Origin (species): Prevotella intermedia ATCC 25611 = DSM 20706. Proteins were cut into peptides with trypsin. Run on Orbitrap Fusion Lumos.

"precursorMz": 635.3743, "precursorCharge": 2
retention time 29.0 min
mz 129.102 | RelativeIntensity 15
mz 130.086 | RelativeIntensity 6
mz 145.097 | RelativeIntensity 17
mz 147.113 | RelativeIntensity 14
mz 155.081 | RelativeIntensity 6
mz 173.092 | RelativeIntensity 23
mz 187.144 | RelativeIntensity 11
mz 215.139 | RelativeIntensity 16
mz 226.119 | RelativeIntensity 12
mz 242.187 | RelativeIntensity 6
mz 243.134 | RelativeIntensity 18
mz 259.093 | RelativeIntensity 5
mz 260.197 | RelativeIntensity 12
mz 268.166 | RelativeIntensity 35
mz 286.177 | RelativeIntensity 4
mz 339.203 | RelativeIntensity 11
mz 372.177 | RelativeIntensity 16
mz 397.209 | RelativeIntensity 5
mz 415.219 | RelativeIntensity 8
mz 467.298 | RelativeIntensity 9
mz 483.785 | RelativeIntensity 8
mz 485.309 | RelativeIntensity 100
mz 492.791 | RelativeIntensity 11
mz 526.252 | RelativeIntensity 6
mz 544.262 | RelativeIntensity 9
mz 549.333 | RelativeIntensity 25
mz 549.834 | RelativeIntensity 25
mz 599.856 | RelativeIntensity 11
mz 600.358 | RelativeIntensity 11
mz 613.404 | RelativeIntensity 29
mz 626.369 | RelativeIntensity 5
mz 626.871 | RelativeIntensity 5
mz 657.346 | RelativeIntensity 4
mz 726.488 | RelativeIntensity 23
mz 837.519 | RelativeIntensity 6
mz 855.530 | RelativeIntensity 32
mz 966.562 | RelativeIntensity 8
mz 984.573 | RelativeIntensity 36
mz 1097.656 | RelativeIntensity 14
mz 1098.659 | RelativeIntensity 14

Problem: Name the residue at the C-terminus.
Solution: Lysine (K).

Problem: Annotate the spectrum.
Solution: y4 485.309, y8 984.573, b3-18 268.166, y7 855.530, y5 613.404, y9^2+i 549.834, y9^2 549.333, b2 173.092, y6 726.488, int. LE 243.134, a2 145.097, int. TL 215.139, int. LEE 372.177, y1-18 129.102, y9+i 1098.659, y1 147.113, y9 1097.656, y2 260.197, int. PQ 226.119, y10^2+i 600.358, int. TL-28 187.144, y10^2 599.856, int. PQL 339.203, y8^2 492.791, y4-18 467.298, b5 544.262, b4 415.219, y8-18^2 483.785, y8-18 966.562, y7-18 837.519, y2-18 242.187, y1-17 130.086, b5-18 526.252, b2-18 155.081, parent-18^2+i 626.871, int. EE 259.093, b4-18 397.209, parent-18^2 626.369, b3 286.177, b6 657.346

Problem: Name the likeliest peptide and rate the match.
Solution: ATLEELKPQLK
Est. probability: 99%
Could also be: none in contention

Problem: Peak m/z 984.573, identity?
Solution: Assignment for m/z 984.573: y8, i.e. the last 8 residues (EELKPQLK), charge 1+.

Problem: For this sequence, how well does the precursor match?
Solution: Error 0.0 ppm vs. calculated m/z 635.3743.

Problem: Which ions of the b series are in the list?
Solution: b2, b3, b4, b5 and b6.

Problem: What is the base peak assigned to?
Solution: m/z 485.309 corresponds to y4, i.e. the last 4 residues (PQLK), charge 1+.